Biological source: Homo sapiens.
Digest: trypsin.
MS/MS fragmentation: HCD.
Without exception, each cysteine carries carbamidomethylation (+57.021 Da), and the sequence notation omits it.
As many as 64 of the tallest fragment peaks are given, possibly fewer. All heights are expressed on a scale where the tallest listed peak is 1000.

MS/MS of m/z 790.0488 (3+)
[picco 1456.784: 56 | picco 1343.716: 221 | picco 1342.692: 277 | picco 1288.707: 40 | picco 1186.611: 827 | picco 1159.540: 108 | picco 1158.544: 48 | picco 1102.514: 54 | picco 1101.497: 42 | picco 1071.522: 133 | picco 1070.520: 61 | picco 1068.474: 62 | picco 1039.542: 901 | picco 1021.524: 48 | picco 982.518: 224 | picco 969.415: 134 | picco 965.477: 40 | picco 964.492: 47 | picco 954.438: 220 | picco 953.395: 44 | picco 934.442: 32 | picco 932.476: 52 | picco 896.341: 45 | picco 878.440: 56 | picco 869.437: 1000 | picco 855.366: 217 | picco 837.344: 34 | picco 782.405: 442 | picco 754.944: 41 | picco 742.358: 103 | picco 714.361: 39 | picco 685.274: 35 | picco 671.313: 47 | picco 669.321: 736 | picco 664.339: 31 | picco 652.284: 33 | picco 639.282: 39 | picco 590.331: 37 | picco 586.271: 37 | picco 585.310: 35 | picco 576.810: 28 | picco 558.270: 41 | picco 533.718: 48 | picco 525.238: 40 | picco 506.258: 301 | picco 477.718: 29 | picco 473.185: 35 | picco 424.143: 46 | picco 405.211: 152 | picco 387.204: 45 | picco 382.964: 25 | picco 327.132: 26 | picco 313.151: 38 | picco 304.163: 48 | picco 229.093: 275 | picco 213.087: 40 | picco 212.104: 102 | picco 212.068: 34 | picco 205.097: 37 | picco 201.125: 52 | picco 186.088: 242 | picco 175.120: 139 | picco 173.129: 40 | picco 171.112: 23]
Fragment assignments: [(175.120, "y1+"), (304.163, "y2+"), (405.211, "y3+"), (506.258, "y4+"), (669.321, "y5+"), (782.405, "y6+"), (869.437, "y7+"), (982.518, "y8+"), (1039.542, "y9+"), (1186.611, "y10+"), (1342.692, "y12+"), (964.492, "y17++"), (1070.520, "y19++"), (229.093, "b2+"), (387.204, "y3-H2O+"), (1021.524, "y9-H2O+"), (212.068, "b2-NH3+"), (424.143, "b4-NH3+"), (171.112, "internal LG"), (173.129, "internal LS-CO"), (201.125, "internal LS"), (205.097, "internal FG"), (212.104, "internal NP"), (213.087, "internal PD"), (313.151, "internal PNT"), (327.132, "internal NPD"), (473.185, "internal PNTC")]
ID: [+43.0058]-ANPDPNTCLGVFGLSLYTTER (near certain)
Modified residues: carbamylation on the N-terminus
Molecular formula: C102H158N28O35S
Cleavages seen: 13 of 20